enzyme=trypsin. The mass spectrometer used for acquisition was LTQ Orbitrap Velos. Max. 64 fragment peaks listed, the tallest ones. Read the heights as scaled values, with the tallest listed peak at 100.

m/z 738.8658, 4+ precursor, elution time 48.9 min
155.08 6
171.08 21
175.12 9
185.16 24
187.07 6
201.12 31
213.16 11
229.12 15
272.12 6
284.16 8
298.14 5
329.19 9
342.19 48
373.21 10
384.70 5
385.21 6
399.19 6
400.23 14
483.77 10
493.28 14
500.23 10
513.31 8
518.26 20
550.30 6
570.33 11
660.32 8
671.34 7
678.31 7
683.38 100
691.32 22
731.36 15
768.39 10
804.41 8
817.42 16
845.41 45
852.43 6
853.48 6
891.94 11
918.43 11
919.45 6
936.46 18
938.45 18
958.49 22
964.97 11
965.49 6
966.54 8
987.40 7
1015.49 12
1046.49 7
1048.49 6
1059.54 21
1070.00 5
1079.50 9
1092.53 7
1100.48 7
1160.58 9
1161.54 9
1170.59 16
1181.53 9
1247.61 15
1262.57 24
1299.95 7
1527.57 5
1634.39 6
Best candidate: GPAGPIGPP(+15.99)GP(+15.99)AGQP(+15.99)GDKGEGGSP(+15.99)GLP(+15.99)GIAGPR (0.20) or GPAGPIGP(+15.99)P(+15.99)GPAGQP(+15.99)GDKGEGGSP(+15.99)GLP(+15.99)GIAGPR (0.10)
Measured neutral mass: 2951.434 Da
Peak identities, assuming the first: 175.12 (y1); 329.19 (y3); 400.23 (y4); 513.31 (y5); 570.33 (y6); 683.38 (y7); 342.19 (y7²⁺); 853.48 (y9); 966.54 (y10); 483.77 (y10²⁺); 155.08 (b2); 493.28 (b6); 550.30 (b7); 817.42 (b10); 1070.00 (b25-H2O²⁺); 284.16 (int P(+15.99)GL)